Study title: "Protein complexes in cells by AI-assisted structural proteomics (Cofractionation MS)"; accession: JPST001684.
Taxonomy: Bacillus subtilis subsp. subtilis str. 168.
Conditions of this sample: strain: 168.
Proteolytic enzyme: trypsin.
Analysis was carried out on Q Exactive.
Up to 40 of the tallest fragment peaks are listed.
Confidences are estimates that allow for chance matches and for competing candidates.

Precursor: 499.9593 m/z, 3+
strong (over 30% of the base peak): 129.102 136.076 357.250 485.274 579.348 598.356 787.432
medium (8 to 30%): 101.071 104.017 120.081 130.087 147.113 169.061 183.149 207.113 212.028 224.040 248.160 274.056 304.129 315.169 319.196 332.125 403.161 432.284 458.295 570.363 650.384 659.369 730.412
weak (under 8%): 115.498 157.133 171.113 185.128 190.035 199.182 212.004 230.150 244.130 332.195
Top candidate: KDAVAIIGANSTPLK
Conf.: 99%
Alternatives: nothing close
Mods: none; Molecular formula: C66H116N18O21; Monoisotopic mass: 1496.8562 Da; Mass error: -0.1 ppm; Bond coverage: 10 of 14; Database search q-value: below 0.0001; Protein: NADH dehydrogenase-like protein YjlD (yjlD, P80861); Taxon: Bacillus subtilis; Stretches of unproven order: K1-D2, V4-A5, N10-S11, P13-L14
Annotated peaks:
mz,ion
129.102,y_1-H2O
130.087,y_1-NH3
147.113,y_1
244.130,b_2
315.169,b_3
357.250,y_3
458.295,y_4
485.274,b_5
570.363,a_6
598.356,b_6
659.369,y_6
730.412,y_7
787.432,y_8